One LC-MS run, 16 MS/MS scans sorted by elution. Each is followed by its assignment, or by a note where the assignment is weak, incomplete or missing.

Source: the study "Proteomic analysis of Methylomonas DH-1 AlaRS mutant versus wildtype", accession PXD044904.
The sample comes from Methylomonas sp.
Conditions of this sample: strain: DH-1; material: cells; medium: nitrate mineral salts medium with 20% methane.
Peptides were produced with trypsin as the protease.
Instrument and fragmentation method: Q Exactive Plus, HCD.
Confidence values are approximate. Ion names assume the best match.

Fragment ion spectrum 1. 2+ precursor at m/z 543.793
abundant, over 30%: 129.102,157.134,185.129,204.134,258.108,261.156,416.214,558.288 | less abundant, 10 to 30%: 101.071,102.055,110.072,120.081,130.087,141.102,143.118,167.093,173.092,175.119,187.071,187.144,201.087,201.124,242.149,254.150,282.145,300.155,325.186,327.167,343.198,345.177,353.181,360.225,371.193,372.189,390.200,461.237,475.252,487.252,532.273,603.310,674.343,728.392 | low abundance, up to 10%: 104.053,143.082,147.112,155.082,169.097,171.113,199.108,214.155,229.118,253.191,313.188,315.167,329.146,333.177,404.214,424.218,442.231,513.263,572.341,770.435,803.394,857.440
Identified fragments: none made
First choice: no peptide assigned

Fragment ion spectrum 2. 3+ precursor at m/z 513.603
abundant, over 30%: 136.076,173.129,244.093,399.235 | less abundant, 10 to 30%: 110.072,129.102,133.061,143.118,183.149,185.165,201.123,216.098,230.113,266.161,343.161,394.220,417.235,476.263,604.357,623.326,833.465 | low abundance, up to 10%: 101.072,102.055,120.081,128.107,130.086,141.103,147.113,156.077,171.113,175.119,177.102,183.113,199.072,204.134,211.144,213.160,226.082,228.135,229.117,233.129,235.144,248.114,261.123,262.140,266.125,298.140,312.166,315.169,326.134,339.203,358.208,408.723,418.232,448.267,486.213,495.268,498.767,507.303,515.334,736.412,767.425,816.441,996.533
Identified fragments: 102.055 is imm(E), 110.072 is imm(H), 133.061 is y1, 136.076 is imm(Y), 143.118 is IG-CO internal, 171.113 is IG internal, 173.129 is a2, 183.113 is b2-H2O, 183.149 is PI-CO internal, 201.123 is b2, 211.144 is PI internal, 216.098 is NE-CO internal, 226.082 is NE-H2O internal, 228.135 is LN internal, 229.117 is EV internal, 230.113 is y2, 233.129 is YP-CO internal, 244.093 is NE internal, 261.123 is YP internal, 266.125 is GAH internal, 266.161 is HK internal, 298.140 is b3-NH3, 312.166 is y6^2, 315.169 is b3, 339.203 is PIGA internal, 343.161 is NEV internal, 358.208 is y3, 394.220 is GAHK internal, 408.723 is y8-NH3^2, 417.235 is y8^2, 476.263 is PIGAH internal, 495.268 is y4, 498.767 is y9^2, 604.357 is PIGAHK internal, 623.326 is y6, 736.412 is y7, 816.441 is y8-NH3, 833.465 is y8, 996.533 is y9
First choice: SLNEVYPIGAHKPN (confidence 0.99)

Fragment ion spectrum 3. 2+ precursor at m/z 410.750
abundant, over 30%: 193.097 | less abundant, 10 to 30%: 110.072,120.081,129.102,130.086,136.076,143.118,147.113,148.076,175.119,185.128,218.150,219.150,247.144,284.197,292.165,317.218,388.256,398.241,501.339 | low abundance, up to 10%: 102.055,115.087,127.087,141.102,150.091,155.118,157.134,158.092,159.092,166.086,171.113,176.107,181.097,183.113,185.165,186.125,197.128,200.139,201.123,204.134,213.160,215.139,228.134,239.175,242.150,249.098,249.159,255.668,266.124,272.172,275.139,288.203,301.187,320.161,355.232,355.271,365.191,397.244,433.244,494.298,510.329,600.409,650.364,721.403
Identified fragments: 129.102 is y1-H2O, 130.086 is y1-NH3, 136.076 is imm(Y), 143.118 is AV-CO internal, 147.113 is y1, 157.134 is LA-CO internal, 171.113 is AV internal, 185.128 is LA internal, 185.165 is VL-CO internal, 193.097 is a1, 200.139 is y2-H2O, 201.123 is y2-NH3, 213.160 is VL internal, 218.150 is y2, 242.150 is AVA internal, 284.197 is VLA internal, 292.165 is a2, 317.218 is y3, 320.161 is b2, 355.232 is LAVA internal, 388.256 is y4, 433.244 is b3, 501.339 is y5, 600.409 is y6
First choice: [Carbamidomethyl]-YVLAVAK (confidence 0.90)

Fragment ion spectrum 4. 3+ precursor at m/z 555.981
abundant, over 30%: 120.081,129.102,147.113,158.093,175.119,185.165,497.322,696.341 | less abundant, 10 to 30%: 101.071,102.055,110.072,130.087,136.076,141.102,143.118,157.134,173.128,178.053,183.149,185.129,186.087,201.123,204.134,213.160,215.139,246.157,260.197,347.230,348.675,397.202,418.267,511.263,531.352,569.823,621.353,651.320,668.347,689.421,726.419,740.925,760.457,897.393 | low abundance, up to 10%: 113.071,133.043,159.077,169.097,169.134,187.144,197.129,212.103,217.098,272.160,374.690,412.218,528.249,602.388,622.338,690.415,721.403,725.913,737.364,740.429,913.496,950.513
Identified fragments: 129.102 is y1-H2O, 130.087 is y1-NH3, 147.113 is y1, 158.093 is a2, 186.087 is b2, 201.123 is y4-NH3^2, 260.197 is y2, 272.160 is IAS internal, 347.230 is y3, 348.675 is b7^2, 397.202 is b8^2, 418.267 is y4, 528.249 is b5, 531.352 is y5, 602.388 is y6, 668.347 is a7, 689.421 is y7, 696.341 is b7, 740.925 is y15^2, 760.457 is y8
First choice: [Carbamidomethyl]-GAADRPAPIASALASIK (confidence 0.75)

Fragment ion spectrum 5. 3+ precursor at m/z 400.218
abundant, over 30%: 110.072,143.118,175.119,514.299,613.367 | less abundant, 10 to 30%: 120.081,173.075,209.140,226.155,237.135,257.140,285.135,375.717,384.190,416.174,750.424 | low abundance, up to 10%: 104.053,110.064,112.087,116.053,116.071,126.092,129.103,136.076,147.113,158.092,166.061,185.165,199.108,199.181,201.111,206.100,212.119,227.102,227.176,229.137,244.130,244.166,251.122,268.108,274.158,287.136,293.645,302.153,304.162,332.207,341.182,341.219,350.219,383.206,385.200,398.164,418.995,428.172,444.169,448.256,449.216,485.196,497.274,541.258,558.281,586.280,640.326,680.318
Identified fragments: 104.053 is imm(M), 110.072 is imm(H), 112.087 is imm(R-NH3), 120.081 is imm(F), 143.118 is a1, 158.092 is y1-NH3, 175.119 is y1, 199.108 is PE-CO internal, 201.111 is y3^2, 209.140 is HV-CO internal, 227.102 is PE internal, 237.135 is HV internal, 257.140 is FH-CO internal, 274.158 is a2, 285.135 is FH internal, 287.136 is y2-NH3, 293.645 is b4^2, 302.153 is b2, 304.162 is y2, 350.219 is HVI internal, 375.717 is y6^2, 383.206 is y3-H2O, 384.190 is y3-NH3, 416.174 is MFH internal, 497.274 is y4-NH3, 514.299 is y4, 558.281 is a4, 586.280 is b4, 613.367 is y5, 750.424 is y6
First choice: [Carbamidomethyl]-LMFHVIPER (confidence 0.75)

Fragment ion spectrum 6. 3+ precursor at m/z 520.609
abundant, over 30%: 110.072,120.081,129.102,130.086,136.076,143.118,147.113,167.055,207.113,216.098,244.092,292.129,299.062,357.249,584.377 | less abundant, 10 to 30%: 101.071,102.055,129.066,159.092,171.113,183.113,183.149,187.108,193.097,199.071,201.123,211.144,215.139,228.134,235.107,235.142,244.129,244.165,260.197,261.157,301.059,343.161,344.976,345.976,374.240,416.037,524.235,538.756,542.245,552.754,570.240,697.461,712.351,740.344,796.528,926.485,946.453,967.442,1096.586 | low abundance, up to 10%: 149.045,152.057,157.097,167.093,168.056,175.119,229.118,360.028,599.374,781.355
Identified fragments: 102.055 is imm(E), 110.072 is imm(H), 120.081 is imm(F), 129.102 is y1-H2O, 130.086 is y1-NH3, 136.076 is imm(Y), 147.113 is y1, 159.092 is imm(W), 244.165 is y2, 292.129 is AYG internal, 357.249 is y3, 552.754 is b8^2, 781.355 is b6, 967.442 is b7
First choice: [Carbamidomethyl]-RFEAYGWHVIPK (confidence 0.30); else RFE[Carbamidomethyl]AYGWHVIPK (confidence 0.15)

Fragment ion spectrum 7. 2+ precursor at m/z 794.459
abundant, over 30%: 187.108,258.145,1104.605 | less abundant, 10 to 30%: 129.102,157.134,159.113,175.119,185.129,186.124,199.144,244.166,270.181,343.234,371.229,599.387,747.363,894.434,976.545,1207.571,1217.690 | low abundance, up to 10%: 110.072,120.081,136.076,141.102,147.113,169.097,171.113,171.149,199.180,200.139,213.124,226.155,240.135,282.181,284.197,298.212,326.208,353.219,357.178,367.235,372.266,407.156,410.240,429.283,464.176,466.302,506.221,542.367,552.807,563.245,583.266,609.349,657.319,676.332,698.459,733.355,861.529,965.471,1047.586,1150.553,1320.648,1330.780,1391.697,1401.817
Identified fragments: 129.102 is y1-H2O, 136.076 is imm(Y), 147.113 is y1, 157.134 is AL-CO internal, 159.113 is a2, 169.097 is b2-H2O, 171.113 is VA internal, 185.129 is AL internal, 187.108 is b2, 226.155 is y2-H2O, 240.135 is b3-H2O, 244.166 is y2, 258.145 is b3, 270.181 is VGL internal, 284.197 is VAL internal, 298.212 is ALL internal, 343.234 is a4, 353.219 is b4-H2O, 357.178 is LGAD internal, 371.229 is b4, 407.156 is GADY internal, 429.283 is y3, 466.302 is b5-H2O, 542.367 is y4, 552.807 is y10^2, 599.387 is y5, 609.349 is y11^2, 698.459 is y6, 861.529 is y7, 976.545 is y8, 1047.586 is y9, 1104.605 is y10, 1217.690 is y11, 1330.780 is y12, 1401.817 is y13
First choice: SVALLGADYVGLK[Carbamidomethyl]PK (confidence 0.75)

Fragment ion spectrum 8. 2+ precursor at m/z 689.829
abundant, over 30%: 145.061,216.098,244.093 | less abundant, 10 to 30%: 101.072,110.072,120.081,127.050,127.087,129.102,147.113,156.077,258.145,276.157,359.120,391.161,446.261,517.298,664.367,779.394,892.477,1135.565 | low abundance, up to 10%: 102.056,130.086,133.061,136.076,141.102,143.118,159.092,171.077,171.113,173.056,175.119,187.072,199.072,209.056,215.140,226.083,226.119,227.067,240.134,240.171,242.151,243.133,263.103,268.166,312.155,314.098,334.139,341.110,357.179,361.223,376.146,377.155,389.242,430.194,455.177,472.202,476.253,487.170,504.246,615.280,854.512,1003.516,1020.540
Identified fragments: 101.072 is imm(Q), 102.056 is imm(E), 120.081 is imm(F), 129.102 is y1-H2O, 130.086 is y1-NH3, 143.118 is GI-CO internal, 145.061 is a1, 147.113 is y1, 171.113 is GI internal, 173.056 is b1, 187.072 is AD internal, 215.140 is IE-CO internal, 216.098 is a2, 226.083 is b2-H2O, 242.151 is QL internal, 243.133 is IE internal, 244.093 is b2, 258.145 is y2-H2O, 263.103 is DF internal, 276.157 is y2, 334.139 is DFA internal, 341.110 is b3-H2O, 357.179 is DQL internal, 359.120 is b3, 389.242 is y3, 391.161 is DFAG internal, 446.261 is y4, 472.202 is DQLD internal, 504.246 is QLDF internal, 517.298 is y5, 664.367 is y6, 779.394 is y7, 892.477 is y8, 1003.516 is y9-NH3, 1020.540 is y9, 1135.565 is y10
First choice: [Carbamidomethyl]-DADQLDFAGIEK (confidence 0.75); else D[Carbamidomethyl]ADQLDFAGIEK (confidence 0.10)

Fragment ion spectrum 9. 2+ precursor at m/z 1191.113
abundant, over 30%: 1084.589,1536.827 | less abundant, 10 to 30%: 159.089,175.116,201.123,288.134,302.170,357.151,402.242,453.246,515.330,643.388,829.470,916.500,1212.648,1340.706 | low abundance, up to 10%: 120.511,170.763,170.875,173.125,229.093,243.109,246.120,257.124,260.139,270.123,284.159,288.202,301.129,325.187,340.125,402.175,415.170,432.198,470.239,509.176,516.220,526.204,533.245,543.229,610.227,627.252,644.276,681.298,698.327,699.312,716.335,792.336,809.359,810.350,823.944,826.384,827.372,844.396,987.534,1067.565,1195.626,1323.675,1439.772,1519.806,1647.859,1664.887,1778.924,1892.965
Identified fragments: 173.125 is a2, 201.123 is b2, 229.093 is NN internal, 243.109 is NQ internal, 257.124 is QQ internal, 260.139 is TW-CO internal, 270.123 is TW-H2O internal, 284.159 is b3-H2O, 288.134 is TW internal, 288.202 is y2, 301.129 is WN internal, 302.170 is b3, 325.187 is QPV internal, 357.151 is NNQ internal, 402.175 is TWN internal, 402.242 is y3, 415.170 is WNN internal, 453.246 is QPVQ internal, 470.239 is b4-H2O, 515.330 is y4, 516.220 is TWNN internal, 543.229 is WNNQ internal, 643.388 is y5, 698.327 is b6-H2O, 699.312 is b6-NH3, 716.335 is b6, 823.944 is y14-H2O^2, 826.384 is b7-H2O, 827.372 is b7-NH3, 829.470 is y6, 844.396 is b7, 916.500 is y7, 987.534 is y8, 1067.565 is y9-NH3, 1084.589 is y9, 1195.626 is y10-NH3, 1212.648 is y10, 1323.675 is y11-NH3, 1340.706 is y11, 1439.772 is y12, 1519.806 is y13-NH3, 1536.827 is y13, 1647.859 is y14-NH3, 1664.887 is y14, 1778.924 is y15, 1892.965 is y16
First choice: TVTWNNQPVQQPASWQINLR via the M+1 peak (confidence 0.99)

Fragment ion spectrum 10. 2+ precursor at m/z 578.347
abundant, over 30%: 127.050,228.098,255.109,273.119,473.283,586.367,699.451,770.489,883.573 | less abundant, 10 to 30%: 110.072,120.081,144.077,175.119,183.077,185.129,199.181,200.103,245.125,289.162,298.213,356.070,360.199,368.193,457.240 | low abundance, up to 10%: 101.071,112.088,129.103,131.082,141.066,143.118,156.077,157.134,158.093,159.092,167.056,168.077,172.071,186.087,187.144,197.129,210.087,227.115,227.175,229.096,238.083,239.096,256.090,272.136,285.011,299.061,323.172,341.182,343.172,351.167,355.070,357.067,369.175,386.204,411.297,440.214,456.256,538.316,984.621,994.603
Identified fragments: 112.088 is imm(R-NH3), 144.077 is a1, 157.134 is IA-CO internal, 158.093 is y1-NH3, 172.071 is b1, 175.119 is y1, 185.129 is IA internal, 186.087 is AGG internal, 199.181 is LI-CO internal, 227.175 is LI internal, 245.125 is a2, 255.109 is b2-H2O, 256.090 is b2-NH3, 272.136 is y3-NH3, 273.119 is b2, 289.162 is y3, 298.213 is IAL internal, 343.172 is y4-NH3, 360.199 is y4, 368.193 is b3-H2O, 369.175 is b3-NH3, 386.204 is b3, 411.297 is IALI internal, 440.214 is b4-NH3, 456.256 is y5-NH3, 457.240 is b4, 473.283 is y5, 586.367 is y6, 699.451 is y7, 770.489 is y8, 883.573 is y9, 984.621 is y10
First choice: [Carbamidomethyl]-NTIALILAGGR (confidence 0.85)

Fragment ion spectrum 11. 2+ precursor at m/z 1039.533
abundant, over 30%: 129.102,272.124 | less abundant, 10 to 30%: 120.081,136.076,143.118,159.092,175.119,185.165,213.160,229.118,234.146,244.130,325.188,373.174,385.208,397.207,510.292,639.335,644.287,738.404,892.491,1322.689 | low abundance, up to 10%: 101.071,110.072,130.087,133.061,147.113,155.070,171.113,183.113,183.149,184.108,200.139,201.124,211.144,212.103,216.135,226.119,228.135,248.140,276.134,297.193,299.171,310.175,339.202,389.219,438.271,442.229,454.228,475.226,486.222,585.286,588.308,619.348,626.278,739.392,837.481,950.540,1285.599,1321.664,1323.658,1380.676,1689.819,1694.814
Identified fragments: 101.071 is imm(Q), 129.102 is a1, 130.087 is y1-NH3, 136.076 is imm(Y), 143.118 is LG-CO internal, 147.113 is y1, 171.113 is LG internal, 185.165 is LV-CO internal, 200.139 is IN-CO internal, 201.124 is DL-CO internal, 213.160 is LV internal, 216.135 is y2-H2O, 228.135 is IN internal, 229.118 is DL internal, 234.146 is y2, 244.130 is a2, 272.124 is b2, 373.174 is DLGS internal, 385.208 is b3, 397.207 is y3, 442.229 is b4, 510.292 is y4, 626.278 is b6-H2O, 639.335 is y5, 644.287 is b6, 738.404 is y6
First choice: [Carbamidomethyl]-VDLGSDINEQLVVELYSK (confidence 0.70)

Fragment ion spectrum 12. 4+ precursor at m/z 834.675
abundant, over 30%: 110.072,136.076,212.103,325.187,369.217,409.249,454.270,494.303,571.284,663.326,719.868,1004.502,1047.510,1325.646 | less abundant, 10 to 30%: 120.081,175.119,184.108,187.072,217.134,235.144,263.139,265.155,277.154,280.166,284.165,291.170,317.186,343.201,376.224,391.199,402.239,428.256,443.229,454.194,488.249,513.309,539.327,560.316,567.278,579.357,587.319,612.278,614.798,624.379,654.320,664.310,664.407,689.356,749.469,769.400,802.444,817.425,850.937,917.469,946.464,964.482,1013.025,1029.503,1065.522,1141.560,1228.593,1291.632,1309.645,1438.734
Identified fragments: 110.072 is imm(H), 120.081 is imm(F), 136.076 is imm(Y), 175.119 is y1, 184.108 is PN-CO internal, 187.072 is b2, 212.103 is PN internal, 235.144 is YV-CO internal, 263.139 is YV internal, 277.154 is LY internal, 325.187 is PNL internal, 376.224 is LYV internal, 391.199 is NLY internal, 443.229 is TPFP internal, 454.194 is b5-H2O, 488.249 is PNLY internal, 560.316 is y5, 567.278 is b6-H2O, 571.284 is y10^2, 587.319 is PNLYV internal, 614.798 is y11^2, 654.320 is y12-H2O^2, 663.326 is y12^2, 689.356 is y6, 719.868 is y13^2, 769.400 is y14^2, 802.444 is y7, 850.937 is y15^2, 917.469 is y8, 946.464 is b9-H2O, 964.482 is b9, 1004.502 is y9, 1013.025 is y18^2, 1047.510 is b10-H2O, 1065.522 is b10, 1141.560 is y10, 1228.593 is y11, 1291.632 is b12-H2O, 1309.645 is b12, 1325.646 is y12, 1438.734 is y13
First choice: EGLDGLIHETPFPNLYVLPSHSDLEGLQSR via the M+2 peak (confidence 0.99)

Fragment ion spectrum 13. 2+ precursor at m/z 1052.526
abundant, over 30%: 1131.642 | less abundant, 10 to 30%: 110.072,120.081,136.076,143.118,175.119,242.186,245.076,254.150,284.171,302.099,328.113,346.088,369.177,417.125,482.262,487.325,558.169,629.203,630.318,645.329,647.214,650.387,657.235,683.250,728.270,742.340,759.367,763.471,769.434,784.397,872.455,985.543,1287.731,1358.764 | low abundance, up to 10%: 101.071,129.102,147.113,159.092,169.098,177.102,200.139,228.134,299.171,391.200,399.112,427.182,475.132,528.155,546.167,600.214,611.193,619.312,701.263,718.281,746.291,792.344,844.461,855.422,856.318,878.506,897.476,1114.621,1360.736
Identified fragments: 129.102 is y1-H2O, 136.076 is imm(Y), 147.113 is y1, 200.139 is NL-CO internal, 228.134 is NL internal, 242.186 is y2-H2O, 245.076 is DE internal, 254.150 is GVP internal, 302.099 is b3, 346.088 is N[Deamidated]DD internal, 369.177 is PGVD internal, 391.200 is IYN internal, 399.112 is b4-H2O, 417.125 is b4, 475.132 is N[Deamidated]DDE internal, 482.262 is PGVDI internal, 487.325 is y4, 528.155 is b5-H2O, 546.167 is b5, 629.203 is b6-H2O, 645.329 is PGVDIY internal, 647.214 is b6, 650.387 is y5, 728.270 is b7-H2O, 746.291 is b7, 763.471 is y6, 844.461 is y16^2, 878.506 is y7, 1114.621 is y10-NH3, 1131.642 is y10, 1287.731 is y12, 1358.764 is y13
First choice: AN[Deamidated]DDETVAGVPGVDIYNLIK (confidence 0.95)

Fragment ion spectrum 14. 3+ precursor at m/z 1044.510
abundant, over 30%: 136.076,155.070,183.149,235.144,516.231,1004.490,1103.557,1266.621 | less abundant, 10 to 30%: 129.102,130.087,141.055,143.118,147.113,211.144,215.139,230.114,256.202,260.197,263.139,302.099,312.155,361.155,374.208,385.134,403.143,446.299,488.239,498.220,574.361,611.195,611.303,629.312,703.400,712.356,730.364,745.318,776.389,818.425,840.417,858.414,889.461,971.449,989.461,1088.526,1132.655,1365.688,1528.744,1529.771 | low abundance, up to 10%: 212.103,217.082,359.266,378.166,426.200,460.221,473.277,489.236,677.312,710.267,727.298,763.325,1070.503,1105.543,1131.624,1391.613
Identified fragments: 129.102 is y1-H2O, 130.087 is y1-NH3, 136.076 is imm(Y), 147.113 is y1, 183.149 is PI-CO internal, 211.144 is PI internal, 212.103 is TQ-H2O internal, 215.139 is y4-NH3^2, 217.082 is DT internal, 230.114 is TQ internal, 235.144 is YV-CO internal, 260.197 is y2, 263.139 is YV internal, 302.099 is b3, 359.266 is y3, 361.155 is TQM internal, 374.208 is PIY internal, 378.166 is YVD internal, 385.134 is b4-H2O, 403.143 is b4, 426.200 is YVY internal, 446.299 is y4, 460.221 is TQMV internal, 473.277 is PIYV internal, 489.236 is DPIY internal, 498.220 is b5-H2O, 516.231 is b5, 574.361 is y5, 611.303 is b6-H2O, 629.312 is b6, 703.400 is y6, 712.356 is b7-H2O, 730.364 is b7, 818.425 is y7, 840.417 is b8-H2O, 858.414 is b8, 889.461 is y8, 971.449 is b9-H2O, 989.461 is b9, 1004.490 is y9, 1088.526 is b10, 1103.557 is y10, 1266.621 is y11, 1365.688 is y12, 1528.744 is y13
First choice: ADDTLLTQMVSTDPIYVYVDADEQSVLK via the M+2 peak (confidence 0.99)

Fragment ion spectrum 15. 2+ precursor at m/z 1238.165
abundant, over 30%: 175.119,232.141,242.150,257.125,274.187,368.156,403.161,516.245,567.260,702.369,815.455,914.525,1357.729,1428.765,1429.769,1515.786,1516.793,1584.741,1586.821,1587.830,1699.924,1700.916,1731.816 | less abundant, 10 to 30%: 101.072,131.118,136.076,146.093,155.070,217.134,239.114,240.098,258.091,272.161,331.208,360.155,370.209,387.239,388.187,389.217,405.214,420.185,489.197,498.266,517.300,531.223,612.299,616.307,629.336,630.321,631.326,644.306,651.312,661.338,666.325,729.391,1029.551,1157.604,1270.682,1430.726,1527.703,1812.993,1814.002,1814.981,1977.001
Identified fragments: 101.072 is imm(Q), 136.076 is imm(Y), 175.119 is y1, 232.141 is y2, 242.150 is b2, 272.161 is LAS internal, 331.208 is y3, 370.209 is b3, 405.214 is QYL internal, 420.185 is QQY internal, 498.266 is b4, 631.326 is y5, 644.306 is b5-NH3, 661.338 is b5, 702.369 is y6, 815.455 is y7, 914.525 is y8, 1029.551 is y9, 1157.604 is y10, 1270.682 is y11, 1357.729 is y12, 1428.765 is y13, 1429.769 is y13 13C, 1515.786 is y14, 1516.793 is y14 13C, 1586.821 is y15, 1587.830 is y15 13C, 1699.924 is y16, 1700.916 is y16 13C, 1812.993 is y17, 1814.002 is y17 13C
First choice: LQQQYLLASASLQDVIANWVGR via the M+2 peak (confidence 0.99)

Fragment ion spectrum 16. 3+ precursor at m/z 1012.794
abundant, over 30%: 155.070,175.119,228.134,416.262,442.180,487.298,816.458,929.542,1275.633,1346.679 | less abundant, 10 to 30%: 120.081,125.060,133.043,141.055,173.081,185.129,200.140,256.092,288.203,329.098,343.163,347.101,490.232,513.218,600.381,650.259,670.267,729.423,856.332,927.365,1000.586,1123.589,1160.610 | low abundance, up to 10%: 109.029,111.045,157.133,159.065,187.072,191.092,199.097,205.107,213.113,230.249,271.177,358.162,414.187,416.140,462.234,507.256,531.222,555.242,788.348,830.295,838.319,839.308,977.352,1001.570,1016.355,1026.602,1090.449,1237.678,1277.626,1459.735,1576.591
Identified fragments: 120.081 is imm(F), 133.043 is imm(C(cam)), 157.133 is AI-CO internal, 175.119 is y1, 185.129 is AI internal, 187.072 is DA internal, 200.140 is a2, 228.134 is b2, 271.177 is y2-NH3, 288.203 is y2, 343.163 is b3, 347.101 is ADC[Carbamidomethyl] internal, 416.140 is NDAD internal, 416.262 is y3, 462.234 is a4, 487.298 is y4, 490.232 is b4, 555.242 is PDDLN internal, 600.381 is y5, 650.259 is b5, 670.267 is PDDLND internal, 729.423 is y6, 816.458 is y7, 929.542 is y8, 1000.586 is y9, 1090.449 is b9, 1160.610 is y10, 1275.633 is y11, 1346.679 is y12
First choice: NLDFC[Carbamidomethyl]PDDLNDADAIADC[Carbamidomethyl]ALSELAQLR via the M+1 peak (confidence 0.90); else NLDFC[Carbamidomethyl]PDDLN[Deamidated]DADAIADC[Carbamidomethyl]ALSELAQLR (confidence 0.10)